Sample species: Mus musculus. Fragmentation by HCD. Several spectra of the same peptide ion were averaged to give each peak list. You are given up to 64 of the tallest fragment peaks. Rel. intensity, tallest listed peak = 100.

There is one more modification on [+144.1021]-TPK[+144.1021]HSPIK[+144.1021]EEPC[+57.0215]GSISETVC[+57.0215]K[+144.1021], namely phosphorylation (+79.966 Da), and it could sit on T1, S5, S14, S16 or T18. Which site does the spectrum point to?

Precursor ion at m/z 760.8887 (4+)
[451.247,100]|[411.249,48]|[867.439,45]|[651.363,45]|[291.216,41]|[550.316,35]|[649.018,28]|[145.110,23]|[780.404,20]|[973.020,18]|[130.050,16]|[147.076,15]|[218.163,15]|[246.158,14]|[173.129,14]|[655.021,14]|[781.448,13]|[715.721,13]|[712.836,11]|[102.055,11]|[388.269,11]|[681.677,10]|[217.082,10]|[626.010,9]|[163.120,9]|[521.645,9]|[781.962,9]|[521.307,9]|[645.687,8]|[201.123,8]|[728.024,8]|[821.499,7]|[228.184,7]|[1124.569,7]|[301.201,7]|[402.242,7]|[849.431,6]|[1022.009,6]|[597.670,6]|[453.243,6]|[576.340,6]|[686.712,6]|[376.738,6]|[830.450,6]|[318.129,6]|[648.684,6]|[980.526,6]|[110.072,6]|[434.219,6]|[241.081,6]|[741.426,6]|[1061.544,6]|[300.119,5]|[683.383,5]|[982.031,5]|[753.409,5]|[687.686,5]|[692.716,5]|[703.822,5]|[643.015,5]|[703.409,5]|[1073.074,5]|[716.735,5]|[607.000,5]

The site is S5, that is, [+144.1021]-TPK[+144.1021]HS[+79.9663]PIK[+144.1021]EEPC[+57.0215]GSISETVC[+57.0215]K[+144.1021]. It is S5, and not T1, that fits b1 at 246.158 and b4(2+) at 376.738. A modification at S5 accounts for y16(2+) at 1061.544 and y9 at 1124.569, whereas one at S14 does not. S5, not S16, is consistent with y6 at 867.439, y7 at 980.526 and y9 at 1124.569.

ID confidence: 0.98
Assignments:
291.216  y1
451.247  y2
550.316  y3
651.363  y4
780.404  y5
867.439  y6
434.219  y6(2+)
980.526  y7
1124.569  y9
1061.544  y16(2+)
246.158  b1
376.738  b4(2+)
830.450  b10(2+)
687.686  b14(3+)
849.431  y6-H2O
411.249  b5-H3PO4(2+)
982.031  b14-H3PO4(2+)
1022.009  b14-H2O(2+)
218.163  a1
173.129  internal-SI-CO
201.123  internal-SI
217.082  internal-SE
300.119  internal-SET-H2O
318.129  internal-SET
402.242  internal-K[+144.1021]E
741.426  internal-PIK[+144.1021]EE
102.055  E immonium
110.072  H immonium
145.110  cleaved tag